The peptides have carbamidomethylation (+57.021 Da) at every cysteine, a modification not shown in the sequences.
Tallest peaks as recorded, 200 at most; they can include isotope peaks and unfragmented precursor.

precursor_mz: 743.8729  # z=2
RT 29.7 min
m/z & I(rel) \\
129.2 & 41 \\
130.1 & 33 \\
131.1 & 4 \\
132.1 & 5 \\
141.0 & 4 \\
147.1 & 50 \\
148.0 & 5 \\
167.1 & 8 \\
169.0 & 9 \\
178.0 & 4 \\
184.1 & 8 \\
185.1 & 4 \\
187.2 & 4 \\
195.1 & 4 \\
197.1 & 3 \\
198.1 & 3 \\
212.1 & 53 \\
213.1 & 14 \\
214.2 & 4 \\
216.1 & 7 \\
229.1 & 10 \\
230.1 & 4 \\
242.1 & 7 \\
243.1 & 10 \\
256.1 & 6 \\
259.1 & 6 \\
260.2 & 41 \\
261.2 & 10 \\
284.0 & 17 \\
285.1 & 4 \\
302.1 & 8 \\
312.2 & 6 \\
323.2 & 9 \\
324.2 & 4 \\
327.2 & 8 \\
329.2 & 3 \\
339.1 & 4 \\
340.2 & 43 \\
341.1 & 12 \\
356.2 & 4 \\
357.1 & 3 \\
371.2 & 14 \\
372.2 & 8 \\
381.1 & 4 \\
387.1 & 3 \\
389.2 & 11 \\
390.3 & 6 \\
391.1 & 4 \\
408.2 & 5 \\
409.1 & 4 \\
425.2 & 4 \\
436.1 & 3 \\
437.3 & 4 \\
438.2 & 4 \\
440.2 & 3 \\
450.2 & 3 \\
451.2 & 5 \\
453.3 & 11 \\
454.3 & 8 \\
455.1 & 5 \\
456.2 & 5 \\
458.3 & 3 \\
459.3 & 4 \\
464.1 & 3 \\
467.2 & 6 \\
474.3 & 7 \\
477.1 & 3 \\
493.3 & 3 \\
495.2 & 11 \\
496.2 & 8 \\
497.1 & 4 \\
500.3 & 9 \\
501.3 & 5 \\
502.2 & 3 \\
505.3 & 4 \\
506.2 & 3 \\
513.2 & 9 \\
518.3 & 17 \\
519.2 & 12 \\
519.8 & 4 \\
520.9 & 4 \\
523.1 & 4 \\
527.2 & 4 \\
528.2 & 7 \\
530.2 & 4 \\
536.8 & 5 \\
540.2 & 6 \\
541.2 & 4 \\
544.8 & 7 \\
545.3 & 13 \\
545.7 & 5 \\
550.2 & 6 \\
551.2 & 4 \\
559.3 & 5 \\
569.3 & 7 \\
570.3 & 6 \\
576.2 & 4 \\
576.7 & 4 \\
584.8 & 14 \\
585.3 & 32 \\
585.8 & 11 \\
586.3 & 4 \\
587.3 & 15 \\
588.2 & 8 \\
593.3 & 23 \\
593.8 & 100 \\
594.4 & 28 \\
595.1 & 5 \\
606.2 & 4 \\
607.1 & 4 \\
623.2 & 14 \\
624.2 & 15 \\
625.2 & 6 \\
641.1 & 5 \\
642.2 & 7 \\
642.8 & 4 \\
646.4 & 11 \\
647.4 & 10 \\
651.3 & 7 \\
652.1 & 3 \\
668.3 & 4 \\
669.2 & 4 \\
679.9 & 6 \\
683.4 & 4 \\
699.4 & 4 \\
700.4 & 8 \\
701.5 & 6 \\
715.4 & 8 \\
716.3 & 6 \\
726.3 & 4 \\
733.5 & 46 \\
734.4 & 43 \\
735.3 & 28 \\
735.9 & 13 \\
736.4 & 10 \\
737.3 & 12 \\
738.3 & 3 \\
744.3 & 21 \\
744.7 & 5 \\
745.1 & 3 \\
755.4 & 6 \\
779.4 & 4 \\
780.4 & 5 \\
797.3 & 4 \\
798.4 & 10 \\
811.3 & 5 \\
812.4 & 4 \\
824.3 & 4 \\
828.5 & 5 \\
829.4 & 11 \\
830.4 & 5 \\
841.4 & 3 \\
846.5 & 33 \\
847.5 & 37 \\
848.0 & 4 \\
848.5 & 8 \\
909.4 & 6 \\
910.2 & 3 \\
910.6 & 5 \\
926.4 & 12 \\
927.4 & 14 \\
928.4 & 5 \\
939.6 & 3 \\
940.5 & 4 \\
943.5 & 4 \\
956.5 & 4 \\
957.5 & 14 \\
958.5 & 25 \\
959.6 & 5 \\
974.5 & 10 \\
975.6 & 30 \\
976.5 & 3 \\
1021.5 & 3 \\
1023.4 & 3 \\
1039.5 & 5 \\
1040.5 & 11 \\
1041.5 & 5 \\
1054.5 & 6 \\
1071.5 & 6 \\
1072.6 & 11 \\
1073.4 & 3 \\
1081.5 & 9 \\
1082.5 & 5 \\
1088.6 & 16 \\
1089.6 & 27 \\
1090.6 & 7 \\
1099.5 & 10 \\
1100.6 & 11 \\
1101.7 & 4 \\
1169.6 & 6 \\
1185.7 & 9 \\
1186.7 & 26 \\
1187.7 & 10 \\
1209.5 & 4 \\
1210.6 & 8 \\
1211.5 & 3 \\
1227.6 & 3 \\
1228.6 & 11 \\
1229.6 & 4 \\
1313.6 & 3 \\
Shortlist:
1. EGDPNQLSKEELK (99%)
Modifications: none | Molecular formula: C62H103N17O25 | Theoretical neutral mass: 1485.7311 Da | Backbone bonds with an ion: 11 of 12 | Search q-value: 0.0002 | Observed mass: 1485.731 Da | Residues whose order the peaks leave open: E1-G2
Ion assignments: 129.2 y1-H2O, 147.1 y1, 169.0 b2-H2O, 187.2 b2, 260.2 y2, 284.0 b3-H2O, 302.1 b3, 371.2 a4 or y3-H2O, 389.2 y3, 495.2 b5-H2O, 500.3 y4-H2O, 513.2 b5, 518.3 y4, 593.8 y10(2+), 623.2 b6-H2O, 624.2 b6-NH3, 625.2 b6-NH3 13C, 646.4 y5, 715.4 y6-H2O, 733.5 y6, 737.3 b7-NH3, 738.3 b7-NH3 13C, 824.3 b8-NH3, 828.5 y7-H2O, 841.4 b8, 846.5 y7, 956.5 y8-H2O, 957.5 y8-NH3, 974.5 y8, 1081.5 b10-NH3, 1082.5 b10-NH3 13C, 1088.6 y9, 1185.7 y10, 1209.5 b11-H2O, 1210.6 b11-NH3, 1211.5 b11-NH3 13C, 1227.6 b11

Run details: The sample was digested using trypsin. These are HCD spectra. Fragment m/z values are accurate only to about 0.5.